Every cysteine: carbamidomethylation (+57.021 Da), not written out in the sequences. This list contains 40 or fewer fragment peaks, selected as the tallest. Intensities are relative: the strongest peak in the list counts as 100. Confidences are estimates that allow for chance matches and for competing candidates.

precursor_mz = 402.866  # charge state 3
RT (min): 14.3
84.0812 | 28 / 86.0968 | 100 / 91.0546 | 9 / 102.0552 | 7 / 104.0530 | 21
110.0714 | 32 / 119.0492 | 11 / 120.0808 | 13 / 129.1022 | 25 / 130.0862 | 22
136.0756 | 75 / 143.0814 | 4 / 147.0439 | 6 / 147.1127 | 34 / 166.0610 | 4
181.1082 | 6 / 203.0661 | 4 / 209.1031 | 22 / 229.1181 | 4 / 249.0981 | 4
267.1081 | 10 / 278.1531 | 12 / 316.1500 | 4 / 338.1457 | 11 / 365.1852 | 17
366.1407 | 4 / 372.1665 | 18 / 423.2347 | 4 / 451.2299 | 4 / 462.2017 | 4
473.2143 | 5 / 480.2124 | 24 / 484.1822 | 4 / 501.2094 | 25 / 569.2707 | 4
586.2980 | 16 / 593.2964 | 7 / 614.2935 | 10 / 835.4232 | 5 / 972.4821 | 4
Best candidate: YAHEIIDSMK
Certainty: 0.99
PTMs: none
Matched intensity: 90%
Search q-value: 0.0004
Protein's organism: Plasmodium falciparum
Observed mass: 1205.576 Da
Order not shown by the fragments: Y1-A2
Assignments: immonium K-17 (84.0812), immonium L/I (86.0968), immonium E (102.0552), immonium M (104.0530), immonium H (110.0714), y1-18 (129.1022), y1-17 (130.0862), immonium Y (136.0756), y1 (147.1127), int AH-28 (181.1082), int DS (203.0661), int AH (209.1031), int ID (229.1181), int HE-18 (249.0981), int HE (267.1081), y2 (278.1531), int IDS (316.1500), int AHE (338.1457), y3 (365.1852), b3 (372.1665), int AHEI (451.2299), y4-18 (462.2017), a4 (473.2143), y4 (480.2124), b4 (501.2094), a5 (586.2980), y5 (593.2964), b5 (614.2935), y7 (835.4232), y8 (972.4821)

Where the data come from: In terms of species, the sample is from Plasmodium falciparum 3D7. Experimental condition: strain: 3D7; genotype: PfMed31 HA-tagged; treatment: bait: PfMed31-HA. Digestion: trypsin. The spectra were recorded on Q Exactive.